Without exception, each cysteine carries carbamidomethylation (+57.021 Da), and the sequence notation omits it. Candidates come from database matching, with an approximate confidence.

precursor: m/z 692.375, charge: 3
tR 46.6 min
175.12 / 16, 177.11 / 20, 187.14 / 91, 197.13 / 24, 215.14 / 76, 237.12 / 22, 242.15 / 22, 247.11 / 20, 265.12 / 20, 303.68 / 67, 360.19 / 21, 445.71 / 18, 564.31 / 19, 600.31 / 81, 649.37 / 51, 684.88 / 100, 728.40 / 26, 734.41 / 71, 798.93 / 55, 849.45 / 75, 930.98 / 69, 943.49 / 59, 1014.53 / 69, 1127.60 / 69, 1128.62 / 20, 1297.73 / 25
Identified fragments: y1 = 175.12, y6 = 600.31, y7 = 728.40, y9 = 943.49, y10 = 1014.53, y11 = 1127.60, y11(2+) = 564.31, y13 = 1297.73, y13(2+) = 649.37, y14(2+) = 684.88, y15(2+) = 734.41, y16(2+) = 798.93, y18(2+) = 930.98, b2 = 215.14, b2-18 = 197.13, b3-18 = 360.19, a2 = 187.14, int TY-28 = 237.12, int VAA = 242.15, int TY-18 = 247.11, int TY = 265.12
Peptide call: LTYTEVAAVLANTKGPEAAR
Confidence: very strong, 99%
Formula: C91H151N25O30
Theoretical neutral mass: 2074.1059 Da
Matched intensity: 84%
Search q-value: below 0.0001
Observed mass: 2074.103 Da

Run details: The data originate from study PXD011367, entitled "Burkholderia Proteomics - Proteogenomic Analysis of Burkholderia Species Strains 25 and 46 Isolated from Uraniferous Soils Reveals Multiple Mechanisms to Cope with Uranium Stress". The sample was sourced from Burkholderia sp. H5.7(2011). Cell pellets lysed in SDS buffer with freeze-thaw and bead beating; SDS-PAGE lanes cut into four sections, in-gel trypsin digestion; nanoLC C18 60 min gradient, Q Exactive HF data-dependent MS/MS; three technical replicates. Recorded for this sample: strain: SRS-46; genome: SAMN08567954; material: cells; treatment: untreated (no uranium); dose: 0 µM uranium; time: 1 day; medium: 4 M medium with 0.04% yeast extract. Digest: trypsin.